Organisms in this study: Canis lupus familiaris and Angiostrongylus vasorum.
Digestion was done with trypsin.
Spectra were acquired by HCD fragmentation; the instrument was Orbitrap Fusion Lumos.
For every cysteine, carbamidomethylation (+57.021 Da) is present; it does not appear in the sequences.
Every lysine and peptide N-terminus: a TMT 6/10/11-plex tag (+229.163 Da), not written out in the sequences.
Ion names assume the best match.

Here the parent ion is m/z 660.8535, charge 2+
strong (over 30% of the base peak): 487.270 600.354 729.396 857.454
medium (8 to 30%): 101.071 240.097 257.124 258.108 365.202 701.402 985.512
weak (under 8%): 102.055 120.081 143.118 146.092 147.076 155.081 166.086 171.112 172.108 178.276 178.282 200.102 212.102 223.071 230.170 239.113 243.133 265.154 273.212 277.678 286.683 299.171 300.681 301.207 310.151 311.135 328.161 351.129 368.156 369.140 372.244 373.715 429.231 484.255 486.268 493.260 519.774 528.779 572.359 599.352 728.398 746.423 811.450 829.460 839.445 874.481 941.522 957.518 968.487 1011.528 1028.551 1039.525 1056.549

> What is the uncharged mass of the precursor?
1319.692 Da, from (m/z − 1.00728) × 2.

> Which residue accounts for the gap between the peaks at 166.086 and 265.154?
gap=99.068; residue=valine (V); residue mass=99.068

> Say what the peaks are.
y1 +F 166.086
y2 +V 265.154
b1 +A 301.207
b2 +A 372.244
b3 +D 487.270
b4 +I 600.354
b5 +E 729.396
b6 +Q 857.454
b7 +Q 985.512
b8 +A 1056.549
b6-18 839.445
b7-17 968.487
b8-17 1039.525
a1 273.212
a4 572.359
a5 701.402
a6 829.460
a7 957.518
a8 1028.551
int AV-28 143.118
int AV 171.112
int QA-28 172.108
int QA 200.102
int EQ-18 240.097
int IE 243.133
int QQ 257.124
int EQ 258.108
int QAV 299.171
int QQA 328.161
Q immonium 101.071
E immonium 102.055
F immonium 120.081
tag ion 230.170

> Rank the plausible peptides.
AADIEQQAVF
Confidence: 99%
Next best: -

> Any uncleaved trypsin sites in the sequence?
The peptide contains none.